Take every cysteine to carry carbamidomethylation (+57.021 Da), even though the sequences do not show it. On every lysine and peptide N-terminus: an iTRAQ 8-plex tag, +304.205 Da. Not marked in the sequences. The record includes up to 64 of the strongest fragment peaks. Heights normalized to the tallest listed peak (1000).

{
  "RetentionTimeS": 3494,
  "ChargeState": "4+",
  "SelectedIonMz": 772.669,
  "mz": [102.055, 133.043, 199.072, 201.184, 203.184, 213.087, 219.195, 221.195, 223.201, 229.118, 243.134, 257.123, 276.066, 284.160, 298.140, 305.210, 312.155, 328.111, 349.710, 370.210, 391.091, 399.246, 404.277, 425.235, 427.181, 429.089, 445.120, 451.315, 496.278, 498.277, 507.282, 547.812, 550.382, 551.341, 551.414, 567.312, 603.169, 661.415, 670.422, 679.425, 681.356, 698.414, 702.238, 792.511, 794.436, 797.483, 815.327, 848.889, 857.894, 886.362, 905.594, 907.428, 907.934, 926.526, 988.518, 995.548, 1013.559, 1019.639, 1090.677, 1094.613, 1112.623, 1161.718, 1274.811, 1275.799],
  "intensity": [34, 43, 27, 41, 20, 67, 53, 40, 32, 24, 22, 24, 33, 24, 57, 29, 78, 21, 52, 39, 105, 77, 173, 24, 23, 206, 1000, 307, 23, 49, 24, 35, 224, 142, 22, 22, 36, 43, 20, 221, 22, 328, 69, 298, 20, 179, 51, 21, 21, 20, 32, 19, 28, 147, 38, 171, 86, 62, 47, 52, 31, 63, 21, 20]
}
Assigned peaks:
| m/z | ion |
|---|---|
| 451.32 | y1 |
| 550.38 | y2 |
| 679.43 | y3 |
| 792.51 | y4 |
| 905.59 | y5 |
| 1019.64 | y6 |
| 1090.68 | y7 |
| 1161.72 | y8 |
| 1274.81 | y9 |
| 988.52 | y15^2+ |
| 404.28 | b1 |
| 551.34 | b2 |
| 698.41 | b3 |
| 797.48 | b4 |
| 926.53 | b5 |
| 1013.56 | b6 |
| 1112.62 | b7 |
| 661.42 | y3-H2O |
| 995.55 | b6-H2O |
| 1094.61 | b7-H2O |
| 670.42 | a3 |
| 213.09 | internal-DP |
| 229.12 | internal-VE |
| 243.13 | internal-LE |
| 257.12 | internal-AAN |
| 276.07 | internal-CD |
| 312.16 | internal-PDV |
| 328.11 | internal-DDP |
| 370.21 | internal-IAAN |
| 391.09 | internal-CDD |
| 425.24 | internal-PDVI |
| 427.18 | internal-DPDV |
| 496.28 | internal-PDVIA |
| 567.31 | internal-PDVIAA |
| 102.06 | E immonium |
| 133.04 | C(cam) immonium |
| 305.21 | intact tag |
| 1275.80 | y9 M+1 |
Interpretation: VFFVESVCDDPDVIAANILEVK - 99%
Elemental formula: C126[13C]14H223N31[15N]2O42S; Theoretical neutral mass: 3086.6459 Da; Matched intensity: 62%; Bonds covered: 16 of 21; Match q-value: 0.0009; Protein: 6-phosphofructo-2-kinase/fructose-2,6-bisphosphatase 2 (Pfkfb2, Q9JJH5); Order not shown by the fragments: C8-V13

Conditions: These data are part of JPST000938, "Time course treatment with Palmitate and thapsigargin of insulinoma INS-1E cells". The sample originates from Rattus rattus. Recorded for this sample: material: INS-1E insulinoma cells; strain: INS-1E. Enzyme used for proteolysis: trypsin. Instrument and fragmentation method: LTQ Orbitrap Velos, HCD.